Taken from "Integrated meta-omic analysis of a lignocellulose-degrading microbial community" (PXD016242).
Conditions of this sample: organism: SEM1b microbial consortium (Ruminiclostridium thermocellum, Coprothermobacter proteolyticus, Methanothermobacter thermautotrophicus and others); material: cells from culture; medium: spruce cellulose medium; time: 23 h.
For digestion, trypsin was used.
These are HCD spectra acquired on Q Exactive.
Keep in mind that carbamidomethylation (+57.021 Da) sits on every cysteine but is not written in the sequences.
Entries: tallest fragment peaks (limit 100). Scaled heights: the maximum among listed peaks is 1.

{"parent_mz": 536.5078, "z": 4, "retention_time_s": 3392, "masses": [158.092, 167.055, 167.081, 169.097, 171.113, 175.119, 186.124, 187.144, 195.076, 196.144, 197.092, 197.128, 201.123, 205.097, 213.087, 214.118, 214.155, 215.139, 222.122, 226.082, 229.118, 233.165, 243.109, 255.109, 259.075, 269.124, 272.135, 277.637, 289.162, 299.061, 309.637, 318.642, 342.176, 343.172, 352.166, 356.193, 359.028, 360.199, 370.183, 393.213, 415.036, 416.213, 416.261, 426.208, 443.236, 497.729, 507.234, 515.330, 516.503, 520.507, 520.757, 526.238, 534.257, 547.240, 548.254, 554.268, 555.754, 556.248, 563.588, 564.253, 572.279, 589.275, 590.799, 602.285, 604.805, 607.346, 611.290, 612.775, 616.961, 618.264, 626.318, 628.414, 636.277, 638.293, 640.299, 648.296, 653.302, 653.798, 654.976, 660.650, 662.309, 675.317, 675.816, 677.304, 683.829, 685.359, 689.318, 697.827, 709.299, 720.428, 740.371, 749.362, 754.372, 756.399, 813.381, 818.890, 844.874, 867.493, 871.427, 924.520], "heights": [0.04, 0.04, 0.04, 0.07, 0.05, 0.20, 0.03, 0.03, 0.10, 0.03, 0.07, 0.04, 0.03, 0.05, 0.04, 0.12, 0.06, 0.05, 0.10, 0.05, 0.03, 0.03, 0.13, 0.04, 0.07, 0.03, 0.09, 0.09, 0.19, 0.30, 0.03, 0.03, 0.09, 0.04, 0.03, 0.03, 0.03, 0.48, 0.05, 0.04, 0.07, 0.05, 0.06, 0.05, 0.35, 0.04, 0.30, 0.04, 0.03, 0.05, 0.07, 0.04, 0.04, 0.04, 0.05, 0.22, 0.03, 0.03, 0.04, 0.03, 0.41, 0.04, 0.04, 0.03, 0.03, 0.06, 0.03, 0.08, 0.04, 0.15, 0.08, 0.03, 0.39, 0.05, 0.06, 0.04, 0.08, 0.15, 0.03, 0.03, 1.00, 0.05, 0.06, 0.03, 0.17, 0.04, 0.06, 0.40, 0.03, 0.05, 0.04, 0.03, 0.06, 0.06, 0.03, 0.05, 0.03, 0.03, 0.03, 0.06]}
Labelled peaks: 158.092 y(1)-NH3 | 175.119 y(1) | 186.124 a(2) | 197.092 b(2)-NH3 | 214.118 b(2) | 272.135 y(2)-NH3 | 289.162 y(2) | 309.637 y(5)-H2O²⁺ | 318.642 y(5)²⁺ | 342.176 b(3) | 343.172 y(3)-NH3 | 356.193 int(NQI) | 360.199 y(3) | 443.236 y(4)-CH4SO | 507.234 y(4) | 520.507 p-CH4SO⁴⁺ | 520.757 p-CH4SO⁴⁺ isotope | 572.279 y(5)-CH4SO | 618.264 y(5)-H2O | 636.277 y(5) | 677.304 y(12)-CH4SO²⁺ | 685.359 y(6)-CH4SO | 709.299 y(12)²⁺ | 749.362 y(6) | 756.399 y(7)-CH4SO | 844.874 y(15)²⁺ | 871.427 y(8)-CH4SO
Top hit: VNQIGTLTETLDAIEM(ox)ANR + a calcium ion in place of two protons (+37.947 Da) (site open)
Chance of being right: 90%
Runners-up: none in contention
Protein: Enolase (eno, A3DBQ5); Residues: 342-360; Organism: Acetivibrio thermocellus; Neutral mass: 2142.002 Da